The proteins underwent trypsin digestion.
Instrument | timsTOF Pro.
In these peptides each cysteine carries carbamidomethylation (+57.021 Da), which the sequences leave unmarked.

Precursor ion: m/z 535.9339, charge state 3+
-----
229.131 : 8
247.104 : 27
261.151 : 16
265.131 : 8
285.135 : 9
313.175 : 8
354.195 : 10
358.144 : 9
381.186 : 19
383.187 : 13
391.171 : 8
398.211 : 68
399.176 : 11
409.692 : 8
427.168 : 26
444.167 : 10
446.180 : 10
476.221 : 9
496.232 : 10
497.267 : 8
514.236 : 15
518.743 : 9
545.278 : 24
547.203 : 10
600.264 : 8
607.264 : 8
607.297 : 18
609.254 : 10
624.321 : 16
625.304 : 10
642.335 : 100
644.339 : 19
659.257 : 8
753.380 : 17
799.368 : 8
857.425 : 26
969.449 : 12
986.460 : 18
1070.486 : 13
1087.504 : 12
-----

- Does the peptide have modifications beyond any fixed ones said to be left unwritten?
  No.

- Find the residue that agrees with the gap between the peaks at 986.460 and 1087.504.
  The two peaks differ by 101.044; this matches threonine (T), residue mass 101.048.

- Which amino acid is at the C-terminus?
  K, lysine.

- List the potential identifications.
  LLEYTESQPFHNK, probability 99%

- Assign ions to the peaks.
  261.15: y2
398.21: y3
545.28: y4
642.34: y5
857.43: y7
986.46: y8
1087.50: y9
381.19: y3-NH3
625.30: y5-NH3
1070.49: y9-NH3
399.18: FHN internal

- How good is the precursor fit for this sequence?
  The deviation from the calculated m/z of 535.9351 is -2.2 ppm.

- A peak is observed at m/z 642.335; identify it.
  m/z 642.335 is labelled y5, which refers to the last 5 residues (PFHNK), charge 1+.